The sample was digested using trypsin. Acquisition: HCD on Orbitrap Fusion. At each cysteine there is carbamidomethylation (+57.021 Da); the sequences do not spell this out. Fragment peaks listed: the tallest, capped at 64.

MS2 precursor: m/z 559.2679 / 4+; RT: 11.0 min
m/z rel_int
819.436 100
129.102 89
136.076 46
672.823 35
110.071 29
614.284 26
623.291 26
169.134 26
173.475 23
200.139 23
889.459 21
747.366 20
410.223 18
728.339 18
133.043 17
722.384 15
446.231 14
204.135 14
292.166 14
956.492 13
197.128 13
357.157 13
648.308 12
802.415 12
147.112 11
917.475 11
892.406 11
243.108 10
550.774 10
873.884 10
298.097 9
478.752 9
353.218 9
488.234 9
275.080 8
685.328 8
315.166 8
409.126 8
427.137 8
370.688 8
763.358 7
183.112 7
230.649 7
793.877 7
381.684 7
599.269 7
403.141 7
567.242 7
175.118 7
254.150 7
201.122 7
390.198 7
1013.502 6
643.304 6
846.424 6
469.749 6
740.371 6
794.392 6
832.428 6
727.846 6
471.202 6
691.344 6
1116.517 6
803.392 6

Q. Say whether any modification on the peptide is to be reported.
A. None to report.

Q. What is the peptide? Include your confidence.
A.
* YKPVCNQVECHPYLNQGK - 99%

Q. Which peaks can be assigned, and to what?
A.
ion	m/z
y1	147.112
y2	204.135
y4	446.231
y6	722.384
y7	819.436
y7++	410.223
y8	956.492
y8++	478.752
y9	1116.517
y10++	623.291
y11++	672.823
y13++	793.877
y14++	873.884
b2	292.166
b5	648.308
b6++	381.684
y1-H2O	129.102
y3-NH3	315.166
y7-NH3	802.415
y10-H2O++	614.284
y12-H2O++	727.846
y12-NH3++	728.339
internal-PV-CO	169.134
internal-PV	197.128
internal-NQ	243.108
internal-CN	275.080
internal-CH	298.097
internal-PVC	357.157
internal-CNQ	403.141
internal-ECH-H2O	409.126
internal-ECH	427.137
internal-PVCN	471.202
H immonium	110.071
C(cam) immonium	133.043
Y immonium	136.076

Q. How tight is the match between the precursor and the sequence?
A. Computed m/z 559.2675, giving +0.7 ppm error.

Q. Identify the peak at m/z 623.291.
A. The m/z 623.291 peak is y10++, meaning the last 10 residues (ECHPYLNQGK), charge 2+.

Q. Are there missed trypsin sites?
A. No.